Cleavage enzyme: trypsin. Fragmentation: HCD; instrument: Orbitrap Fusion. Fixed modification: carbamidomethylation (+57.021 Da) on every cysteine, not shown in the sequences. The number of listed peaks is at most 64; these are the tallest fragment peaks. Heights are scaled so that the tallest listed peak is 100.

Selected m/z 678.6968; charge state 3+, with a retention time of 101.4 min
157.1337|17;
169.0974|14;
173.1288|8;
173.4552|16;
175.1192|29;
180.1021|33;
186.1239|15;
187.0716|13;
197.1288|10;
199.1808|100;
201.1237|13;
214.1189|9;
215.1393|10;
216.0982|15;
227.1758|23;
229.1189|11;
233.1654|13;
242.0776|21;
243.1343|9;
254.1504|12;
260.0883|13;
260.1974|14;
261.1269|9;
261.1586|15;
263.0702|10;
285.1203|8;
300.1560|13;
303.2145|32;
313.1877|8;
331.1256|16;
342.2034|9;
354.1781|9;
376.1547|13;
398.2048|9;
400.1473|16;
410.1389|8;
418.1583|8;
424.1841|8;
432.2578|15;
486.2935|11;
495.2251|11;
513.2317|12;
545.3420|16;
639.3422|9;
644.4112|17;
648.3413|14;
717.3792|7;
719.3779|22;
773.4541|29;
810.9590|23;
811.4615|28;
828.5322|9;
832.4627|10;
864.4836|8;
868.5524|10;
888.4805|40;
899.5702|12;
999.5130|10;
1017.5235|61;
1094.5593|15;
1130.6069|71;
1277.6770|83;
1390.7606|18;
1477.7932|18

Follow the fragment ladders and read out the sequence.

The 3+ precursor ion, m/z 678.6968, has neutral mass 2033.069 Da.

y series, read from the C-terminus, beginning at water plus a proton (19.018):
y1 175.1192: +156.1014 = R
y2 303.2145: +128.0953 = K
y3 432.2578: +129.0433 = E
y4 545.3420: +113.0842 = L/I
y5 644.4112: +99.0692 = V
y6 773.4541: +129.0429 = E
y7 888.4805: +115.0264 = D
y8 1017.5235: +129.0430 = E
y9 1130.6069: +113.0834 = L/I
y10 1277.6770: +147.0701 = F
y11 1390.7606: +113.0836 = L/I
y12 1477.7932: +87.0326 = S
Whole peptide (MH+) minus the last y ion: 556.28 = an unresolved gap

We read the b series from the N-terminus, starting from a proton (1.007):
b2 227.1758: +226.1685 = tentatively L/I + L/I
b3 342.2034: +115.0276 = D

Given the precursor mass, the b ion at 342.2034 and the y ion at 1477.7932 break bonds that are 215.09 apart: a gap that may be N + T, or Q + S (this step gives no order)

Putting the steps together: [gap 226.1685]D[gap 215.09]SLFLEDEVLEKR. This is not a full sequence. L is written for L/I.

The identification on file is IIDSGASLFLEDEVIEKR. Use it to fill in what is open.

226.1685 = II (calculated 226.168)
215.09 = SGA (calculated 215.091)
The peptide's calculated mass is 2033.068 Da.

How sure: 99%
Interpreted peaks:
173.1288  int. SL-28
175.1192  y1
199.1808  a2
201.1237  int. SL
215.1393  int. LE-28
216.0982  int. SGA
227.1758  b2
229.1189  int. ID
233.1654  int. LF-28
242.0776  int. DSG-18
243.1343  int. LE
260.0883  int. DSG
261.1586  int. LF
303.2145  y2
331.1256  int. DSGA
342.2034  b3
432.2578  y3
545.3420  y4
639.3422  y10^2
644.4112  y5
773.4541  y6
888.4805  y7
999.5130  y8-18
1017.5235  y8
1130.6069  y9
1277.6770  y10
1390.7606  y11
1477.7932  y12